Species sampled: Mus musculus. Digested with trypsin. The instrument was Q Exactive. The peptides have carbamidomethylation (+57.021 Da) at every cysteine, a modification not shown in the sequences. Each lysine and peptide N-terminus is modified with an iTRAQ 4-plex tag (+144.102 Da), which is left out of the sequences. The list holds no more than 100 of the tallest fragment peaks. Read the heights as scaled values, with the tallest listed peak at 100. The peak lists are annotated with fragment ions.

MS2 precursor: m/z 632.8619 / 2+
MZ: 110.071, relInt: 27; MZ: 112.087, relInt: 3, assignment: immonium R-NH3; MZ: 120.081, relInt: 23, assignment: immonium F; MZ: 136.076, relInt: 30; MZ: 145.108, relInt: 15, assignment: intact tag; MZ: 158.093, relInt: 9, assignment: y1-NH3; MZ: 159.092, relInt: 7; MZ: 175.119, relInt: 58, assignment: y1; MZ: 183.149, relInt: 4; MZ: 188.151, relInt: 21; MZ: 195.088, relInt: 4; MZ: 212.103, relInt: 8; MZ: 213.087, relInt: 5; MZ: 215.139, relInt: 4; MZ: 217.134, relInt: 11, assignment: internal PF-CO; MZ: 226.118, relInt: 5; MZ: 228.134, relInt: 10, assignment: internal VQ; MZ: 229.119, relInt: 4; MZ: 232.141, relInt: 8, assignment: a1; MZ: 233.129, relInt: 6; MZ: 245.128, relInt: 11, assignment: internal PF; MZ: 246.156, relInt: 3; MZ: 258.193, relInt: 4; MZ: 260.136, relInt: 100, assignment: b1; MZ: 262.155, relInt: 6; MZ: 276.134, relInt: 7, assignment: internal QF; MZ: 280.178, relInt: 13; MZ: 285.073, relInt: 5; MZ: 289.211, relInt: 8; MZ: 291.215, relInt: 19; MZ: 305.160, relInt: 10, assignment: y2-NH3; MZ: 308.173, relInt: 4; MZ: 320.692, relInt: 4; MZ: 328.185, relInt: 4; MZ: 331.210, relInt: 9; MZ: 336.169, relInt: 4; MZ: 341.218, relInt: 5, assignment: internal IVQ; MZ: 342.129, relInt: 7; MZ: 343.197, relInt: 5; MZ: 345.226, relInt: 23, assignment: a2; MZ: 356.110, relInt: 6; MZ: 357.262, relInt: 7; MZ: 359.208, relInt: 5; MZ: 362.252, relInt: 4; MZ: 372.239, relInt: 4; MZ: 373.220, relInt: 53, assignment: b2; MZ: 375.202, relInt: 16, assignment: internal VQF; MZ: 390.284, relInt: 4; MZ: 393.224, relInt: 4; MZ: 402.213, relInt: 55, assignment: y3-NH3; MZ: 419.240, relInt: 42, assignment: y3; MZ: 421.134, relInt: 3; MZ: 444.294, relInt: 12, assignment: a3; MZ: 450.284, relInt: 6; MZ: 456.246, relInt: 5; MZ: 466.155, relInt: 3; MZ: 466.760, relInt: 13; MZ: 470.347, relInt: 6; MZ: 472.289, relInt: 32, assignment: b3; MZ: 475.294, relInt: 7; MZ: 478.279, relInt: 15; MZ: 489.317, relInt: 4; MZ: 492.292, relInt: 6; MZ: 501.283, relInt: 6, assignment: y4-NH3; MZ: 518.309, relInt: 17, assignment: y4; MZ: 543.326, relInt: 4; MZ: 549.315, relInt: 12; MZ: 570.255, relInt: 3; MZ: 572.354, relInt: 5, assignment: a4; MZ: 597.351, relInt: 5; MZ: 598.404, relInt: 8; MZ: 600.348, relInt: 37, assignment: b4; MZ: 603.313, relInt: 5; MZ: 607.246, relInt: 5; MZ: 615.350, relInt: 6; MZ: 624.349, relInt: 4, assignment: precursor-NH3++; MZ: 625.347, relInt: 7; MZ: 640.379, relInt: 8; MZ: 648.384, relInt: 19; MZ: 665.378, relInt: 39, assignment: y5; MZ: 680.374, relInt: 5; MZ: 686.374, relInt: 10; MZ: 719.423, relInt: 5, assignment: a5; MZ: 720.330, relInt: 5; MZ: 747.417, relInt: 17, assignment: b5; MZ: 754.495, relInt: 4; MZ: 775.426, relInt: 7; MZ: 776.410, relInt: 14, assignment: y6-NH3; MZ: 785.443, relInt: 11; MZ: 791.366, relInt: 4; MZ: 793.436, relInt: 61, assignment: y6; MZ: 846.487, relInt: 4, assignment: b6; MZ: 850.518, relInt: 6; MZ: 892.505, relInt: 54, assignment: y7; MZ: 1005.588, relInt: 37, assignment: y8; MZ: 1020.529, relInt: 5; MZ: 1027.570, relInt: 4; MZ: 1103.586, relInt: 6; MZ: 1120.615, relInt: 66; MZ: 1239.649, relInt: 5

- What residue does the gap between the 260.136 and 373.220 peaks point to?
  The match is leucine or isoleucine (L/I): gap 113.084, residue mass 113.084.

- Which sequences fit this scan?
  DIVQFVPFR (confidence 0.99)